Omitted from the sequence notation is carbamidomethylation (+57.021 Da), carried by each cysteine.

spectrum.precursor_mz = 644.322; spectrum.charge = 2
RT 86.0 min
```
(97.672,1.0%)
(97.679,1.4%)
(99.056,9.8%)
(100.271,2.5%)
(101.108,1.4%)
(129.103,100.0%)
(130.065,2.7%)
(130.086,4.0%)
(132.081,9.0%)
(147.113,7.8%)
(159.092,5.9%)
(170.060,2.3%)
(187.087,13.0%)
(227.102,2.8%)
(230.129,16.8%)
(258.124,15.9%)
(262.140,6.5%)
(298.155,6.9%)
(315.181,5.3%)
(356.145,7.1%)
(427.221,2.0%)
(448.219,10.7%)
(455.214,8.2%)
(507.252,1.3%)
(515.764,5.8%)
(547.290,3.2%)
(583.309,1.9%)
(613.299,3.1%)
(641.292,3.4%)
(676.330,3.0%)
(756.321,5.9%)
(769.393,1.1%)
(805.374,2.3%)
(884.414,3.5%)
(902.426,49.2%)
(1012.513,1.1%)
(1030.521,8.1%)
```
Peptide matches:
1. AWKPEEVWDK [very strong]
Formula: C61H86N14O17
Backbone bonds with an ion: 8 of 9
From protein: Mitochondrial RNA binding complex 1 subunit (LtaPh_3327400, A0A640KWS6)
Neutral mass: 1286.629 Da
Ion assignments: 101.108: Imm-K, 129.103: y1-H2O, 130.086: y1-NH3, 147.113: y1, 159.092: Imm-W, 227.102: int. PE, 230.129: a2, 258.124: b2, 262.140: y2, 315.181: int. WK, 356.145: int. PEE, 448.219: y3, 455.214: int. PEEV, 507.252: y8-NH3++, 515.764: y8++, 547.290: y4, 641.292: int. PEEVW, 676.330: y5, 756.321: int. PEEVWD, 805.374: y6, 884.414: y7-H2O, 902.426: y7, 1012.513: y8-H2O, 1030.521: y8

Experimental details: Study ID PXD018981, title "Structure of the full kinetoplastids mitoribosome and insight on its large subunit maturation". Species in the dataset: Leishmania tarentolae and Trypanosoma cruzi cruzi. Protease: trypsin. Fragmentation: HCD; instrument: Q Exactive.